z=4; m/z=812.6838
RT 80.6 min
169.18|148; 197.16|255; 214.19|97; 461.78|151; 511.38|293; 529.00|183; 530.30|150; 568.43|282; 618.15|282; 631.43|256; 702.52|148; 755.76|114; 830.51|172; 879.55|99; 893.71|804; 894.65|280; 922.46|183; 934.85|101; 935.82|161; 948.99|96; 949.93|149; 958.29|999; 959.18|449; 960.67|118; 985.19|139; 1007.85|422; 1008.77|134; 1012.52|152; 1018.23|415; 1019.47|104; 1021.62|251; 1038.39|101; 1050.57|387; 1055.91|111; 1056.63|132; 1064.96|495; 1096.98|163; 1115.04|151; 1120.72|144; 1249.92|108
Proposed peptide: VPVFIGHAEAVNVEFERPISPEQATEILR
Probability: 99%
Lower-ranked matches: nothing close
PTMs: none
Chemical formula: C147H231N39O44
Calculated mass: 3246.7037 Da
Error: +0.7 ppm
Cleavages seen: 16 of 28
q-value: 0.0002
Protein: Aspartate-semialdehyde dehydrogenase (asd, B7KQK4)
Location: 236-264
Neutral mass: 3246.706 Da
Peak identities: 530.30 is y4; 631.43 is y5; 702.52 is y6; 830.51 is y7; 1056.63 is y9; 529.00 is y9++; 893.71 is y15++; 958.29 is y16++; 1007.85 is y17++; 1064.96 is y18++; 1249.92 is y22++; 879.55 is y23+++; 935.82 is y25+++; 985.19 is y26+++; 1018.23 is y27+++; 1050.57 is y28+++; 197.16 is b2; 1021.62 is b10; 511.38 is b10++; 1120.72 is b11; 618.15 is b12++; 1096.98 is b20++; 948.99 is y16-H2O++; 169.18 is a2

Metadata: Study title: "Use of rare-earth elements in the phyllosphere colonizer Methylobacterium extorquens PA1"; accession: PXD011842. The specimen is from Methylorubrum extorquens PA1. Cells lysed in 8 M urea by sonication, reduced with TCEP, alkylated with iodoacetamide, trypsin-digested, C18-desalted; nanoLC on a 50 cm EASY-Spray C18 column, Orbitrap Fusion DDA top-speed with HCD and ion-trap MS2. The sample: strain: PA1; material: bacterial cells. The protease used was trypsin. The measurements used Orbitrap Fusion as the mass spectrometer and HCD for fragmentation. Low-resolution MS/MS; allow 0.5 m/z on fragment masses.